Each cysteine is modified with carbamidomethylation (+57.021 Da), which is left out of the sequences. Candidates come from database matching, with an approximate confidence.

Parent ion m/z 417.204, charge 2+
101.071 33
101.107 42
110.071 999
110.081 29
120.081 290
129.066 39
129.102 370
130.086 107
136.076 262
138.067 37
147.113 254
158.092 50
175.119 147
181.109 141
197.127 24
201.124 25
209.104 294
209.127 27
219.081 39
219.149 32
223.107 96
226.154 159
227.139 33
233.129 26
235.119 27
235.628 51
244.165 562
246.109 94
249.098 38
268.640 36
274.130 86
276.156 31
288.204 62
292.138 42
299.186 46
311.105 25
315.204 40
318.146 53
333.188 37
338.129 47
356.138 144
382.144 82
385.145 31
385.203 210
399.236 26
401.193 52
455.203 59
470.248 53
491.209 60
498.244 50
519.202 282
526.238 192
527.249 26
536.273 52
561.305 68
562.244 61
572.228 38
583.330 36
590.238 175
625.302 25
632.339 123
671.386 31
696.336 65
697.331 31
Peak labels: 110.071 -> imm H | 244.165 -> y(2) | 129.102 -> y(1)-H2O | 209.104 -> b(2) | 519.202 -> b(4) | 136.076 -> imm Y | 147.113 -> y(1) | 385.203 -> precursor-CH4SO++ | 526.238 -> b(5)-CH4SO | 590.238 -> b(5) | 226.154 -> y(2)-H2O | 356.138 -> b(3) | 181.109 -> a(2) | 632.339 -> y(6)-CH4SO | 130.086 -> y(1)-NH3 | 382.144 -> internal AM(ox)Y | 561.305 -> y(5)-CH4SO | 696.336 -> y(6) | 562.244 -> a(5) | 491.209 -> a(4) | 455.203 -> b(4)-CH4SO | 338.129 -> b(3)-H2O | 292.138 -> b(3)-CH4SO | 101.107 -> imm K | 315.204 -> y(3) | 219.081 -> internal AM(ox) | 572.228 -> b(5)-H2O | 227.139 -> y(2)-NH3 | 625.302 -> y(5) | 311.105 -> internal M(ox)Y
Interpretation: HAM(ox)YAPK
Est. probability: 99%
Mods: oxidation on M3
Molecular formula: C37H56N10O10S
Calculated monoisotopic mass: 832.3902 Da
Cleavages seen: 6 of 6
Protein match: Extra-cytoplasmic Solute Receptor (bug, Q1LS60)
Organism: Cupriavidus metallidurans
Observed mass: 832.393 Da
Specificity: one end was not made by the enzyme
Order taken from the database: none

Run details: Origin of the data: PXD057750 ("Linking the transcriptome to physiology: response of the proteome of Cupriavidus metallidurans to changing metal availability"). The sample material stems from Cupriavidus metallidurans CH34. The sample: medium: Tris-buffered mineral salt medium with sodium gluconate. The digestion used trypsin. Fragmentation was carried out by HCD, with Orbitrap Exploris 480 as the instrument.